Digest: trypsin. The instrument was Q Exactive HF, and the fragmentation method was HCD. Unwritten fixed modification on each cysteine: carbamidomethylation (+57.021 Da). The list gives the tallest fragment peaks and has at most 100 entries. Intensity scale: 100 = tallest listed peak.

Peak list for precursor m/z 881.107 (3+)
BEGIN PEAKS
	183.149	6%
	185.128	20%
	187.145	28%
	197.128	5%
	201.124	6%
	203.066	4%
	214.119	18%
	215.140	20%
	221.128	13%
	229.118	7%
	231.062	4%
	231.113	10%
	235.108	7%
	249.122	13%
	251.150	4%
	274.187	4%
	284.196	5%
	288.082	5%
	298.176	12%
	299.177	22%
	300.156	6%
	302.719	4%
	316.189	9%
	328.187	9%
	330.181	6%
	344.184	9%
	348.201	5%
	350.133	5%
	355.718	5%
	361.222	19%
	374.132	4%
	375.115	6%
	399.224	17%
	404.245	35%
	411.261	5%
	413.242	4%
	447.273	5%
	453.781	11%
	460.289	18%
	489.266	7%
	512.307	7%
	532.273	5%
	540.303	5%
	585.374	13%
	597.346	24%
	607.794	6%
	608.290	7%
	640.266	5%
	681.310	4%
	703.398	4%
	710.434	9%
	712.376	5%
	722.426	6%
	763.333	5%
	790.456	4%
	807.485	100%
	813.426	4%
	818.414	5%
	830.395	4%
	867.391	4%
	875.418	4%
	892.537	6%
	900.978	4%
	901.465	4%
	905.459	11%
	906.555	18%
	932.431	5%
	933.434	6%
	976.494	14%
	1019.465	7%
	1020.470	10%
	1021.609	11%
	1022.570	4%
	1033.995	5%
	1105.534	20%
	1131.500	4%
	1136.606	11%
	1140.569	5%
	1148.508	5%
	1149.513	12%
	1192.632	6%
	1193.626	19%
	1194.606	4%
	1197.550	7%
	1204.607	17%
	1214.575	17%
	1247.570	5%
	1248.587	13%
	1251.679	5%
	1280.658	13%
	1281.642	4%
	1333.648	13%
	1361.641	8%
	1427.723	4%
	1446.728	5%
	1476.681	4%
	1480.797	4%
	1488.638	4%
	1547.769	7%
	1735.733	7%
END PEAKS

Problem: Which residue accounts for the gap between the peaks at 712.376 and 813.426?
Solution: A residue mass of 101.048, that of threonine (T), matches the observed gap of 101.050.

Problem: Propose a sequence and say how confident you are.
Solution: FTVNLHTNTADFSGN(deam)DVPLHVSVR, fairly confident

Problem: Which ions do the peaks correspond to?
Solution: int(VP) 197.128, int(TV) 201.124, int(N(deam)D-CO) 203.066, int(VN) 214.119, a2 221.128, int(N(deam)D) 231.062, b2-H2O 231.113, int(FS) 235.108, b2 249.122, int(LH) 251.150, y2 274.187, int(GN(deam)D) 288.082, y5++ 299.177, b3-H2O 330.181, int(PLH) 348.201, int(DFS) 350.133, y6++ 355.718, y3 361.222, int(SGN(deam)D) 375.115, y7++ 404.245, int(VPLH) 447.273, y8++ 453.781, y4 460.289, y5 597.346, b11++ 607.794, y6 710.434, b6 712.376, y7-NH3 790.456, y7 807.485, b7 813.426, precursor-NH3+++ 875.418, y8 906.555, y19++ 1033.995, y10 1136.606, y11 1193.626, b11-NH3 1197.550, b11 1214.575, y12 1280.658, a12 1333.648, b12 1361.641, y13 1427.723, b16 1735.733

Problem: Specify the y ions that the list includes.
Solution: y2, y3, y4, y5, y6, y7, y8, y10, y11, y12, y13 and y19.